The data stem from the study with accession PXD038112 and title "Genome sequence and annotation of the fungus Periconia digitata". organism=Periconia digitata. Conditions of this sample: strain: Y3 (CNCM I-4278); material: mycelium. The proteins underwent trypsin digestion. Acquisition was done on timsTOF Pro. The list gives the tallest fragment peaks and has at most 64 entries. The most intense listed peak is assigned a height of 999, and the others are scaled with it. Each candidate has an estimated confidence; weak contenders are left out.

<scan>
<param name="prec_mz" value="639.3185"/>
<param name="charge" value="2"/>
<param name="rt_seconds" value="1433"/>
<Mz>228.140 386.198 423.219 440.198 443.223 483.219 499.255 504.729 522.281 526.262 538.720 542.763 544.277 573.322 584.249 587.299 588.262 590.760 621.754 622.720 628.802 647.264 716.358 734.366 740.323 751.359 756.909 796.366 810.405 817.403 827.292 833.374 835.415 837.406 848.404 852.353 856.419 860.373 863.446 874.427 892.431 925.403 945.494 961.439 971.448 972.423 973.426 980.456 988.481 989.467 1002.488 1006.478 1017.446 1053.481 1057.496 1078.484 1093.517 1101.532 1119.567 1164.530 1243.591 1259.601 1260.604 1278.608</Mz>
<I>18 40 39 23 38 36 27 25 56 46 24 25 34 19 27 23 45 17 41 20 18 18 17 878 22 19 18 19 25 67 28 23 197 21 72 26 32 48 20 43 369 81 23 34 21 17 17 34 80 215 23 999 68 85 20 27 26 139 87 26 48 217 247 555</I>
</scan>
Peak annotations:
y3: 423.22
y4: 522.28
y6: 734.37
y7: 835.42
y8: 892.43
y9: 1006.48
y10: 1119.57
b4: 386.20
b5: 443.22
b6: 544.28
b10: 1002.49
y6-H2O: 716.36
y7-H2O: 817.40
y8-H2O: 874.43
y9-H2O: 988.48
y9-NH3: 989.47
y10-H2O: 1101.53
y11-NH3++: 587.30
b6-H2O: 526.26
b9-H2O: 837.41
int. PDVFE: 588.26
Peptide: SAINGTPDVFEK (secure, 99%)
Molecular formula: C56H88N14O20; Monoisotopic mass: 1276.6299 Da; Precursor error: -5.9 ppm; Explained intensity: 61%; Bonds covered: 8 of 11; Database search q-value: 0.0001; Protein: assimilatory sulfite reductase (NADPH) (PDIGIT_LOCUS4654, A0A9W4XK99); Precursor neutral mass: 1276.622 Da; Termini: one end was not made by the enzyme